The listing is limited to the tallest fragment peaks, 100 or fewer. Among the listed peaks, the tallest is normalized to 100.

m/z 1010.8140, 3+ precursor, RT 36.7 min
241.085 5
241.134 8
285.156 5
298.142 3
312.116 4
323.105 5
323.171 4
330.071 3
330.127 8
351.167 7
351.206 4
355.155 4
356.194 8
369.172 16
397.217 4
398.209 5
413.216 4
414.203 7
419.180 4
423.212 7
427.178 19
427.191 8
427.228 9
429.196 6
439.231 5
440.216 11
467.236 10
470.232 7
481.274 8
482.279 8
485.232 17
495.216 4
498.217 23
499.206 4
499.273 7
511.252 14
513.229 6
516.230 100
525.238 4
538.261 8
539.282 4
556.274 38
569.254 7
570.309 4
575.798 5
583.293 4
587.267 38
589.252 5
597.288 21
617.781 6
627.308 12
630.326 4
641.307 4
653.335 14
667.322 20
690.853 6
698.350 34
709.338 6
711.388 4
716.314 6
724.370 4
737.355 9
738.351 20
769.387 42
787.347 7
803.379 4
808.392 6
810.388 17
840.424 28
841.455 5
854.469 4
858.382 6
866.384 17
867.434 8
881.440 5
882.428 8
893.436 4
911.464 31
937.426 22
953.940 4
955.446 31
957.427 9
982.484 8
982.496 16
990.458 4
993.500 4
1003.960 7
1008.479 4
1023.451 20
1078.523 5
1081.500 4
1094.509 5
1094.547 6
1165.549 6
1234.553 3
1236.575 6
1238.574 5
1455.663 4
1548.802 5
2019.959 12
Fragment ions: 516.230: y5, 769.387: b10, 587.267: y6, 556.274: b7, 698.350: b9, 955.446: y10, 911.464: b12, 840.424: b11, 498.217: y5-H2O, 937.426: y10-H2O, 597.288: internal PAVEEA, 485.232: b6, 982.496: b13, 627.308: b8, 440.216: internal PAAEA, 330.127: y3-H2O, 538.261: b7-H2O, 787.347: y8, 414.203: b5, 569.254: y6-H2O, 429.196: internal AVEE, 716.314: y7, 858.382: y9, 285.156: b4, 419.180: y4, 893.436: b12-H2O, 1008.479: y11-H2O, 298.142: internal EAP
Peptide call: AAAAEAAAAAAAAPAVEEAPAEEAPAAEAPAEEA
Confidence: very strong, 99%
Could also be: none close
Mods: none
Elemental formula: C128H200N34O51
Monoisotopic mass: 3029.4102 Da
Error: +3.3 ppm
Matched intensity: 51%
Backbone bonds with an ion: 17 of 33

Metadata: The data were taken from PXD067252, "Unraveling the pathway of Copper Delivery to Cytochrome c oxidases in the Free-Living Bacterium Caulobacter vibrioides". Source species: Caulobacter vibrioides NA1000. The sample: strain: NA1000; material: whole cells. Proteins were subjected to digestion with trypsin. Instrument for these spectra: timsTOF Pro.